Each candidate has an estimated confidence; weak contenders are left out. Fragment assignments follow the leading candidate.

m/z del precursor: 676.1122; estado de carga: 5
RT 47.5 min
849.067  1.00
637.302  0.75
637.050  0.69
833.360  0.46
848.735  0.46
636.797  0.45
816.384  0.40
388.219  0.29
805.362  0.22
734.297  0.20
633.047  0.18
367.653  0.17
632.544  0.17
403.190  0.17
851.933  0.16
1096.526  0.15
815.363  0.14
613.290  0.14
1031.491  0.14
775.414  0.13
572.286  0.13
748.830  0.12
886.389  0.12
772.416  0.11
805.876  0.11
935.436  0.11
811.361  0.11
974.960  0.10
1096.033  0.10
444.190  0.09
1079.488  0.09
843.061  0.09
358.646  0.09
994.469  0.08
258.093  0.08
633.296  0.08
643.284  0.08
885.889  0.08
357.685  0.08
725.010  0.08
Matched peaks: 358.65: b6-H2O++ | 367.65: b6++ | 388.22: y4 | 444.19: internal-PSC[Carbamidomethyl]V | 734.30: b6 | 775.41: y7 | 815.36: b7-H2O | 816.38: y21+++ | 833.36: b7 | 848.74: y22+++ | 849.07: y22+++ isotope | 851.93: y14++ | 935.44: y8 | 1031.49: y18++
Assignment: C[Carbamidomethyl]TKPSC[Carbamidomethyl]VPPC[Carbamidomethyl]QNGGMC[Carbamidomethyl]LRPQLC[Carbamidomethyl]VC[Carbamidomethyl]KPGSK (confidence 90%)
Mods: carbamidomethylation on C1, carbamidomethylation on C6, carbamidomethylation on C10, carbamidomethylation on C16, carbamidomethylation on C22 and carbamidomethylation on C24
Molecular formula: C136H230N44O42S7
Monoisotopic mass: 3375.5259 Da
Precursor mass error: -0.4 ppm
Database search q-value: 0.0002
Protein match: Latent-transforming growth factor beta-binding protein 1 (Ltbp1, Q8CG19)
Location: 180-208
Organism: Mus musculus
Neutral mass: 3375.525 Da
Residues the ladder does not order: C1-C6, P9-Q11, N12-M15, C16-L21, V23-K25, P26-K29

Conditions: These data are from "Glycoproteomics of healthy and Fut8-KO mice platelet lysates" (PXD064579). The biological source of the sample is Mus musculus. The study checks by N-glycoproteomics whether knocking out Fut8, the enzyme that adds core fucose, removes core fucosylation from mouse platelet proteins. Platelet lysates from healthy wild-type mice (n = 3) and Fut8 knockout mice (n = 3) were compared. Recorded for this sample: material: platelet lysate; extract: HILIC glycopeptide enrichment of tryptic peptides. The peptides come from proteins digested with trypsin. Spectra from Orbitrap Exploris 480, fragmentation method HCD.